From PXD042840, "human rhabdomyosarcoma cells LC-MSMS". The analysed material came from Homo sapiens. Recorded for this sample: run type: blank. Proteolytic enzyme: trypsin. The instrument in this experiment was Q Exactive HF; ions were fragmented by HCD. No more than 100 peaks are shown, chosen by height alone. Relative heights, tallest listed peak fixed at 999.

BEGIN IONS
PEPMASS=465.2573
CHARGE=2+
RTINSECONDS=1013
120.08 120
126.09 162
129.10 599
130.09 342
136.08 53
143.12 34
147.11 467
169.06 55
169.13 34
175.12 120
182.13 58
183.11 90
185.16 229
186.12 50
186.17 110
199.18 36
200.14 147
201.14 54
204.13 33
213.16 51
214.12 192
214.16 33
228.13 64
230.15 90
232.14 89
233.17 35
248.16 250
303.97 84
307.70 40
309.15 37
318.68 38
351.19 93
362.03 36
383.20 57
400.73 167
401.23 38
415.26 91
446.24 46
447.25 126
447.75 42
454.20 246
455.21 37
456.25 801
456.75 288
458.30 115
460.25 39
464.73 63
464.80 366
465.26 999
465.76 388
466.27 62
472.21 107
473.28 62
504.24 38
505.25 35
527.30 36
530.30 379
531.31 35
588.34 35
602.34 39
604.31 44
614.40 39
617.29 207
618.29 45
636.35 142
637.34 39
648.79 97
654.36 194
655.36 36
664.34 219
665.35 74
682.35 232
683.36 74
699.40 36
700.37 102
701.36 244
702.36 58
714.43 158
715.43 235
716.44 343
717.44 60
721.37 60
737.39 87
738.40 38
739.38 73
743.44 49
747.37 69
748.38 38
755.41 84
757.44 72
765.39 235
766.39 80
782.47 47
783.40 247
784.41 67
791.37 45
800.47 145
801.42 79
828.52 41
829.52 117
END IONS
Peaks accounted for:
  147.11 y1
  248.16 y2
  458.30 y4
  614.40 y5
  307.70 y5²⁺
  743.44 y6
  800.47 y7
  400.73 y7²⁺
  472.21 b4
  682.35 b6
  783.40 b7
  129.10 y1-H2O
  130.09 y1-NH3
  230.15 y2-H2O
  169.06 b2-H2O
  454.20 b4-H2O
  664.34 b6-H2O
  765.39 b7-H2O
  383.20 b7-H2O²⁺
  654.36 a6
  755.41 a7
  456.25 p-H2O²⁺
  465.26 p²⁺
  401.23 y7²⁺ iso1
  455.21 b4-H2O iso1
  456.75 p-H2O²⁺ iso1
  465.76 p²⁺ iso1
  655.36 a6 iso1
  665.35 b6-H2O iso1
  683.36 b6 iso1
  766.39 b7-H2O iso1
  784.41 b7 iso1
Peptide call: EGERPLTK - 0.99
Elemental formula: C39H68N12O14
Theoretical neutral mass: 928.4978 Da
Precursor mass error: +2.4 ppm
Matched intensity: 53%
Organism: Homo sapiens
Specificity: one end was not made by the enzyme
Stretches of unproven order: P5-L6